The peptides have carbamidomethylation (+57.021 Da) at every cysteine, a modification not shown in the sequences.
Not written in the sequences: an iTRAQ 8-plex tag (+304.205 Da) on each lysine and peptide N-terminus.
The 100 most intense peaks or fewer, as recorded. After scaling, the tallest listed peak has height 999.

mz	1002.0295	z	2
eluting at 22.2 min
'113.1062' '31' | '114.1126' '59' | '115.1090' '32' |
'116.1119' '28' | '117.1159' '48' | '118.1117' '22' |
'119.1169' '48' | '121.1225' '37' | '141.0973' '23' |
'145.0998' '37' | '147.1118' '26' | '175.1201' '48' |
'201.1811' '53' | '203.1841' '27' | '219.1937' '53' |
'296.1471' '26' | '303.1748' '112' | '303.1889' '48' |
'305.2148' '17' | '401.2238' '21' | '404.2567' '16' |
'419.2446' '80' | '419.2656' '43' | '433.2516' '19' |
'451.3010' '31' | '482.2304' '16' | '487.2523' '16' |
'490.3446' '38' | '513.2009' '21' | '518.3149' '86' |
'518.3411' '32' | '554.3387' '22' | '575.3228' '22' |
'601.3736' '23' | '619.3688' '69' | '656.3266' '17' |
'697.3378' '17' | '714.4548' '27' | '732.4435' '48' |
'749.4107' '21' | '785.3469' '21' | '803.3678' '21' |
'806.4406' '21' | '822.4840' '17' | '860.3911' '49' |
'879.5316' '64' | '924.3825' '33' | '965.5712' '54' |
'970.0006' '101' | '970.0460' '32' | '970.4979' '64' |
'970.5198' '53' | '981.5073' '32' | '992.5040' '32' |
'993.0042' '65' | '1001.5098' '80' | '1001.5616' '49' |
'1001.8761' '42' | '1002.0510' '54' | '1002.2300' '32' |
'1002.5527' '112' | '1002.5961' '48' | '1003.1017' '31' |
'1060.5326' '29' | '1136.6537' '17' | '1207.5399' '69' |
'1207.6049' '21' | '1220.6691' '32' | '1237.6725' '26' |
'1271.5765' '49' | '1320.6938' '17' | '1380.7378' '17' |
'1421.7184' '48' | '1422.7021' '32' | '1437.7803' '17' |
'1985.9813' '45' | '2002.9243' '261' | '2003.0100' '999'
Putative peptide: NVTIFTVGTGGM(ox)SDQR
Match probability: 99%
Modified residues: oxidation on M12; Molecular formula: C77[13C]7H139N24[15N]O29S; Error: +17.4 ppm; Matched intensity: 46%; Bond coverage: 8 of 15; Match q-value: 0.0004; Residues the ladder does not order: N1-V2, T6-V7, T9-D14
Annotated peaks:
113.11,reporter
114.11,reporter
115.11,reporter
116.11,reporter
117.12,reporter
118.11,reporter
119.12,reporter
121.12,reporter
175.12,y1+
303.17,y2+
518.31,b2+
619.37,b3+
714.45,b4-H2O+
732.44,b4+
879.53,b5+
924.38,y9+
993.00,prec-H2O++
1136.65,b8+
1220.67,b9-NH3+
1271.58,y12+
2003.01,prec+

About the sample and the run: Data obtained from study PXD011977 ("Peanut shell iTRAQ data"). The biological material was derived from Arachis hypogaea. Sample details: run type: fraction series; material: shell; extract: high-pH reversed-phase peptide fraction; itraq channels: mixed treatment conditions. Digestion: trypsin. Instrument for these spectra: TripleTOF 5600.